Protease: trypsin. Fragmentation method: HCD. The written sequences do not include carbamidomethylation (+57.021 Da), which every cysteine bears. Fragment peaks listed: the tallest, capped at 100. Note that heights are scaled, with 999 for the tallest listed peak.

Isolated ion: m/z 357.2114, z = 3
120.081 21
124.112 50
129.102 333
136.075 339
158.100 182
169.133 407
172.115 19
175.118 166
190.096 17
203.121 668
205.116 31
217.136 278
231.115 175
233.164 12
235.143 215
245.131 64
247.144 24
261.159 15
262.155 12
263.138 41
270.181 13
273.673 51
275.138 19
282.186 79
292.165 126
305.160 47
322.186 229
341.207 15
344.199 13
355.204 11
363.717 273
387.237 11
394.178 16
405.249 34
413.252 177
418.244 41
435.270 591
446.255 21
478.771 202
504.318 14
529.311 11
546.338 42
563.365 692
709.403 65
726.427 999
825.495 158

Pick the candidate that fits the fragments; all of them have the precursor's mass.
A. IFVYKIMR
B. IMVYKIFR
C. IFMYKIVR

IMVYKIFR, choice B. Matching b and y ions: 3 for A, 12 for B and 3 for C.

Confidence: 99%
Identified fragments:
726.427: y5+
563.365: y4+
203.121: internal MV-CO
435.270: y3+
136.075: immonium Y
217.136: a2+
363.717: y5++
322.186: y2+
235.143: internal VY-CO
478.771: y7++
413.252: y6++
231.115: internal MV
175.118: y1+
825.495: y6+
292.165: internal YK
282.186: y4++
709.403: y5-NH3+
245.131: b2+
273.673: y4-NH3++
305.160: y2-NH3+
546.338: y4-NH3+
418.244: y3-NH3+
263.138: internal VY
405.249: internal YKI
120.081: immonium F
394.178: internal MVY
261.159: internal IF
504.318: internal VYKI
344.199: b3+
233.164: internal IF-CO
355.204: y5-NH3++